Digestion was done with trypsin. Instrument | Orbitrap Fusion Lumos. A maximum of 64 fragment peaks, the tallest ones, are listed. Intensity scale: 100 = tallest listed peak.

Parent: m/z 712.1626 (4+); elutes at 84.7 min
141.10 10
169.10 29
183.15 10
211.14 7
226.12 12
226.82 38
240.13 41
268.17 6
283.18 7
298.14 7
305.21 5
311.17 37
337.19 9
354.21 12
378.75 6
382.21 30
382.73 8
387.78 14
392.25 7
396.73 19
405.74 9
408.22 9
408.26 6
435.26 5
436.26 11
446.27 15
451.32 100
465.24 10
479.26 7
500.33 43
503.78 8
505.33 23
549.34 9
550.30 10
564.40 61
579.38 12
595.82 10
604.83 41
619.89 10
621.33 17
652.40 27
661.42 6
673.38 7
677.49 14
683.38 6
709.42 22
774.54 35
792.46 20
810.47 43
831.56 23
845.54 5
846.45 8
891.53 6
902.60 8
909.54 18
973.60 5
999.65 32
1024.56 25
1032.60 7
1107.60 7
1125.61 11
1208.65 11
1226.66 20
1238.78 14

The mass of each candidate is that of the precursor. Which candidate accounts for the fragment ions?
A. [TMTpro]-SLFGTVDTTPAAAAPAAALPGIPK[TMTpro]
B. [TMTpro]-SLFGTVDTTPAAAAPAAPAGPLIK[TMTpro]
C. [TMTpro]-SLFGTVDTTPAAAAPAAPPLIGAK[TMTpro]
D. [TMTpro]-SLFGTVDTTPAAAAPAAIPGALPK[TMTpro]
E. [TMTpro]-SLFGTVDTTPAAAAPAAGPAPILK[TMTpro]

Selected: B, [TMTpro]-SLFGTVDTTPAAAAPAAPAGPLIK[TMTpro]. b and y ions that find a matching peak: 14 for A, 20 for B, 16 for C, 14 for D and 18 for E.

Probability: 0.99
Annotation:
* 141.10 = internal PA-CO
* 169.10 = internal PA
* 183.15 = internal PL-CO
* 211.14 = internal PL
* 226.12 = internal PAG
* 240.13 = internal PAA
* 268.17 = internal GPL
* 305.21 = intact tag
* 311.17 = internal PAAA
* 337.19 = internal PAAP
* 382.21 = internal PAAAA
* 387.78 = y_4++
* 392.25 = b_1
* 408.22 = internal PAAPA
* 436.26 = internal PAGPL
* 451.32 = y_1
* 465.24 = internal PAAPAG
* 479.26 = internal PAAAAP
* 500.33 = y_7++
* 505.33 = b_2
* 549.34 = internal PAGPLI
* 564.40 = y_2
* 619.89 = y_10++
* 652.40 = b_3
* 677.49 = y_3
* 709.42 = b_4
* 774.54 = y_4
* 792.46 = b_5-H2O
* 810.47 = b_5
* 831.56 = y_5
* 891.53 = b_6-H2O
* 902.60 = y_6
* 909.54 = b_6
* 999.65 = y_7
* 1024.56 = b_7
* 1107.60 = b_8-H2O
* 1125.61 = b_8
* 1208.65 = b_9-H2O
* 1226.66 = b_9
* 1238.78 = y_10